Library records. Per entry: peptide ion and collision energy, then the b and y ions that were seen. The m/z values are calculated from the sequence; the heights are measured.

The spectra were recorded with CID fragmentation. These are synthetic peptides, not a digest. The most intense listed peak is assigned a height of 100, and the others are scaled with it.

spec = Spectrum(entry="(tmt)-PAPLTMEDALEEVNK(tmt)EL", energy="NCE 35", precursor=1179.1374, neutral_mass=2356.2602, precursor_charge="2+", moz=np.array([398.2601, 495.3128, 601.8452, 608.3969, 618.4024, 709.4446, 732.4453, 831.5137, 840.4851, 960.5563, 969.5276, 980.5109, 1049.0687, 1084.5546, 1089.5989, 1113.5901, 1155.5917, 1202.6830, 1268.6758, 1273.7201, 1388.7471, 1397.7184, 1517.7897, 1526.7610, 1625.8293, 1648.8301, 1739.8723, 1749.8778, 1862.9619, 1960.0146]), RelativeIntensity=np.array([37, 3, 1, 17, 13, 16, 24, 26, 12, 31, 23, 1, 53, 100, 27, 98, 16, 13, 17, 89, 21, 19, 15, 17, 11, 12, 5, 12, 2, 38]), assignment=["b(2)", "b(3)", "y(8)++", "b(4)", "y(3)", "b(5)", "y(4)", "y(5)", "b(6)", "y(6)", "b(7)", "y(15)++", "b(15)++", "b(8)", "y(7)", "b(16)++", "b(9)", "y(8)", "b(10)", "y(9)", "y(10)", "b(11)", "y(11)", "b(12)", "b(13)", "y(12)", "b(14)", "y(13)", "y(14)", "y(15)"])

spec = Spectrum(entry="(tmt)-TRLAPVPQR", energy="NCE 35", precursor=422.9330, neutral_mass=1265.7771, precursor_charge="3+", moz=np.array([175.1190, 200.6188, 244.1631, 298.6794, 300.7052, 303.1775, 331.2179, 334.1979, 336.2237, 384.7501, 390.7400, 400.2303, 434.2843, 468.7905, 482.8107, 487.3190, 499.2987, 546.8400, 596.3515, 600.4031, 667.3886, 671.4402, 768.4929, 780.4727, 867.5613]), RelativeIntensity=np.array([42, 7, 51, 9, 12, 3, 5, 3, 34, 43, 2, 65, 100, 7, 29, 2, 11, 69, 58, 2, 9, 6, 3, 9, 13]), assignment=["y(1)", "y(3)++", "b(2)++", "y(5)++", "b(3)++", "y(2)", "b(1)", "y(6)++", "b(4)++", "b(5)++", "y(7)++", "y(3)", "b(6)++", "y(8)++", "b(7)++", "b(2)", "y(4)", "b(8)++", "y(5)", "b(3)", "y(6)", "b(4)", "b(5)", "y(7)", "b(6)"])

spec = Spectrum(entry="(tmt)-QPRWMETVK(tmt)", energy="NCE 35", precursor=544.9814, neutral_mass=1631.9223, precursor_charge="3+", moz=np.array([238.1757, 288.6996, 306.1950, 358.2288, 376.2757, 399.2346, 418.7411, 455.2816, 464.7549, 475.3441, 529.2762, 576.3918, 579.8000, 589.8313, 611.3827, 629.3342, 638.3577, 705.4344, 836.4749, 1022.5542, 1057.5450, 1158.5928, 1257.6611]), RelativeIntensity=np.array([1, 1, 24, 30, 58, 5, 3, 3, 10, 33, 54, 55, 11, 2, 3, 21, 100, 26, 10, 10, 3, 1, 3]), assignment=["y(2)++", "y(3)++", "b(3)++", "b(1)", "y(1)", "b(4)++", "y(5)++", "b(2)", "b(5)++", "y(2)", "b(6)++", "y(3)", "b(7)++", "y(7)++", "b(3)", "b(8)++", "y(8)++", "y(4)", "y(5)", "y(6)", "b(6)", "b(7)", "b(8)"])

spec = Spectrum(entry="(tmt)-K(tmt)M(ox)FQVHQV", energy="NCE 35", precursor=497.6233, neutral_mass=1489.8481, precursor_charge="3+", moz=np.array([246.1448, 383.2037, 452.7209, 482.2722, 505.2989, 554.8331, 610.3307, 623.3625]), RelativeIntensity=np.array([8, 8, 6, 12, 8, 39, 20, 100]), assignment=["y(2)", "y(3)", "y(7)++", "y(4)", "b(4)++", "b(5)++", "y(5)", "b(6)++"])

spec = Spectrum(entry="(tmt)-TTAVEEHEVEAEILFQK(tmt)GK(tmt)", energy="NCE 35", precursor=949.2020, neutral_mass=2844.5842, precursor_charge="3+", moz=np.array([376.2757, 432.2656, 433.2972, 459.8105, 499.2612, 503.3027, 533.3447, 563.7825, 589.8867, 602.3711, 613.3167, 646.4288, 677.8380, 710.9500, 713.3566, 731.4137, 746.4686, 777.8779, 790.5551, 810.9899, 834.4199, 860.4563, 890.9620, 918.6136, 925.0454, 993.5748, 997.5152, 1058.0962, 1065.6821, 1122.6174, 1126.5577, 1172.1516, 1178.7661, 1207.1544, 1225.6262, 1258.1941, 1291.8502, 1354.6688, 1420.8928, 1491.9299, 1554.7485, 1620.9725, 1667.8325]), RelativeIntensity=np.array([16, 11, 16, 5, 26, 21, 21, 37, 11, 32, 32, 16, 58, 11, 32, 37, 21, 100, 32, 11, 37, 68, 5, 42, 21, 26, 16, 37, 58, 26, 21, 11, 37, 37, 11, 21, 16, 11, 11, 11, 21, 5, 11]), assignment=["y(1)", "b(2)", "y(2)", "y(4)++", "b(7)++", "b(3)", "y(5)++", "b(8)++", "y(6)++", "b(4)", "b(9)++", "y(7)++", "b(10)++", "y(8)++", "b(11)++", "b(5)", "y(9)++", "b(12)++", "y(3)", "y(10)++", "b(13)++", "b(6)", "b(14)++", "y(4)", "y(12)++", "y(13)++", "b(7)", "y(14)++", "y(5)", "y(15)++", "b(8)", "y(16)++", "y(6)", "b(17)++", "b(9)", "y(18)++", "y(7)", "b(10)", "y(8)", "y(9)", "b(12)", "y(10)", "b(13)"])

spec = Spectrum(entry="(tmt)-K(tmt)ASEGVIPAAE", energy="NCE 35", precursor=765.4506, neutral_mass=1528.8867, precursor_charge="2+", moz=np.array([387.1874, 466.2843, 500.2715, 515.8185, 572.3605, 587.4281, 599.3399, 620.8869, 656.3614, 658.4652, 691.9240, 745.4973, 874.5399, 931.5613, 1030.6298, 1143.7137]), RelativeIntensity=np.array([28, 9, 4, 44, 100, 2, 1, 7, 38, 2, 35, 1, 5, 2, 18, 80]), assignment=["y(4)", "b(5)++", "y(5)", "b(6)++", "b(7)++", "b(1)", "y(6)", "b(8)++", "y(7)", "b(2)", "b(10)++", "b(3)", "b(4)", "b(5)", "b(6)", "b(7)"])

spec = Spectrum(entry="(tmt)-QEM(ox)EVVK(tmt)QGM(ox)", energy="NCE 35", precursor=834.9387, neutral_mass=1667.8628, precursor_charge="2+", moz=np.array([358.2288, 487.2714, 659.8757, 708.3912, 723.9050, 752.4157, 763.3494, 807.4596, 862.4178, 906.5280, 961.4862, 1182.6060]), RelativeIntensity=np.array([29, 43, 71, 43, 100, 71, 29, 29, 29, 14, 43, 14]), assignment=["b(1)", "b(2)", "b(7)++", "y(4)", "b(8)++", "b(9)++", "b(4)", "y(5)", "b(5)", "y(6)", "b(6)", "y(8)"])